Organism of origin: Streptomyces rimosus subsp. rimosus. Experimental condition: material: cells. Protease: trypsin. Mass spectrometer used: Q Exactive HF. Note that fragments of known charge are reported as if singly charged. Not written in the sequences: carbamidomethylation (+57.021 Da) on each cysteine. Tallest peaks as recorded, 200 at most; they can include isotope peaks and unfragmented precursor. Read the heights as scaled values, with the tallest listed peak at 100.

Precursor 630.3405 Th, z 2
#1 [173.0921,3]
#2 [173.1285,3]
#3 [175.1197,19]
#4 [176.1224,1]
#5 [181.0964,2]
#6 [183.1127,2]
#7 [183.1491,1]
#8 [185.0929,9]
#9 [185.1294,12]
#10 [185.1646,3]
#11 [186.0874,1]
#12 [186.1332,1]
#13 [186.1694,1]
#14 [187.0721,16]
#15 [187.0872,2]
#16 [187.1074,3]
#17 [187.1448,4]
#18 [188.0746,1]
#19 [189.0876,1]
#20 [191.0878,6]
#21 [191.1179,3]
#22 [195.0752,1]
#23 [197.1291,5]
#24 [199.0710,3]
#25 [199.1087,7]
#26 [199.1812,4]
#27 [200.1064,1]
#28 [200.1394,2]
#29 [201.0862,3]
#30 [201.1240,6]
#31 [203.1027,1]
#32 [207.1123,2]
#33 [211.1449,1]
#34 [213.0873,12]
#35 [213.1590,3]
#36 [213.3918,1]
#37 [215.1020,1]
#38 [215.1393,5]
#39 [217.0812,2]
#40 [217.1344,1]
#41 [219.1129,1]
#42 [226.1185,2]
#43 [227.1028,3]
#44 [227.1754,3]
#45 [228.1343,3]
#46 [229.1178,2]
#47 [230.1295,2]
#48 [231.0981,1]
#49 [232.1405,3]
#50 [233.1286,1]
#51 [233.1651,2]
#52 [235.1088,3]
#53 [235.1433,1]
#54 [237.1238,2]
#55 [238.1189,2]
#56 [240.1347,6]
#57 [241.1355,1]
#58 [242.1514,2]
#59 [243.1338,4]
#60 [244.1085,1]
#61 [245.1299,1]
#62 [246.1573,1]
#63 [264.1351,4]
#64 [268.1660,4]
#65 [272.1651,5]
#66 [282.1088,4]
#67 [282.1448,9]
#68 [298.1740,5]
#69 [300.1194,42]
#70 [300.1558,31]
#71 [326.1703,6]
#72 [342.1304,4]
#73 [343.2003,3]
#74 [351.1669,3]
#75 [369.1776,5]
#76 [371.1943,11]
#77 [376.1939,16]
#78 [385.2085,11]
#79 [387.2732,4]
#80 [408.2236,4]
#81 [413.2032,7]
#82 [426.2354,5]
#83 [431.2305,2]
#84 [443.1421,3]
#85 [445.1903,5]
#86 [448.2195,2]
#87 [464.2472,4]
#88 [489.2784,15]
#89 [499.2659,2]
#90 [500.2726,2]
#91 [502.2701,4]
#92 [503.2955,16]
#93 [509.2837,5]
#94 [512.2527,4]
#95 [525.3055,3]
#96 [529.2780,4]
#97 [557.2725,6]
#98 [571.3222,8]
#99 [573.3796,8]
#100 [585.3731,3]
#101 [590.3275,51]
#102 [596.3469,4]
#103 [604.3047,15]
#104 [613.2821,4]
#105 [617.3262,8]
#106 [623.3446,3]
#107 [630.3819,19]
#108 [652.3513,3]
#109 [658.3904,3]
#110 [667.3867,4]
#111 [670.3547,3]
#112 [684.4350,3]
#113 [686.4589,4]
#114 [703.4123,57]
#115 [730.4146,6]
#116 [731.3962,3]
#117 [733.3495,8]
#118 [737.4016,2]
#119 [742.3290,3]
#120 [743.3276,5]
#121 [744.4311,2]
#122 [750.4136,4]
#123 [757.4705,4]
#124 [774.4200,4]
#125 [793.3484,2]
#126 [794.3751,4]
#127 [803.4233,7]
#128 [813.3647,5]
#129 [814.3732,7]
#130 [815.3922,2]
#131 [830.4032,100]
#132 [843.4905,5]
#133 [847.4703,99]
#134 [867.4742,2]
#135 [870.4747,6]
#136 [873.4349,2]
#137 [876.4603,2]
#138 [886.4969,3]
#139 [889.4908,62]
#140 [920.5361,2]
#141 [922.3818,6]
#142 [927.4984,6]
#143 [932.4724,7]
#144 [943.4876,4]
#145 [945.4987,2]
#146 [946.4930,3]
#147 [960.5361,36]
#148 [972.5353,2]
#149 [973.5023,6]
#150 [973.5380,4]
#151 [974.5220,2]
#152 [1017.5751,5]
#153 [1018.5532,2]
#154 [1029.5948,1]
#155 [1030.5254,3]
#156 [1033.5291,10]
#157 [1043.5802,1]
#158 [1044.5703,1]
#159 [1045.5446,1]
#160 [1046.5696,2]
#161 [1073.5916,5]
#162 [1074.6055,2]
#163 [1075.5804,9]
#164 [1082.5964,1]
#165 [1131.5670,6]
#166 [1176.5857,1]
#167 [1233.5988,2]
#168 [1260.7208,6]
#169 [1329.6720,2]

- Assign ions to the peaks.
  889.4908 (y8+) | 703.4123 (y7+) | 590.3275 (y6+) | 960.5361 (y9+) | 300.1558 (b3+) | 175.1197 (y1+) | 187.0721 (b2+) | 503.2955 (y5+) | 371.1943 (b4+) | 282.1448 (b3-H2O+) | 557.2725 (b5+) | 272.1651 (a3+) | 529.2780 (a5+) | 343.2003 (y7-H2O++) | 232.1405 (y2+) | 670.3547 (b6+) | 652.3513 (b6-H2O+) | 176.1224 (y1+ isotope)

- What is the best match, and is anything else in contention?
  GELAWLSGTLGR (99%)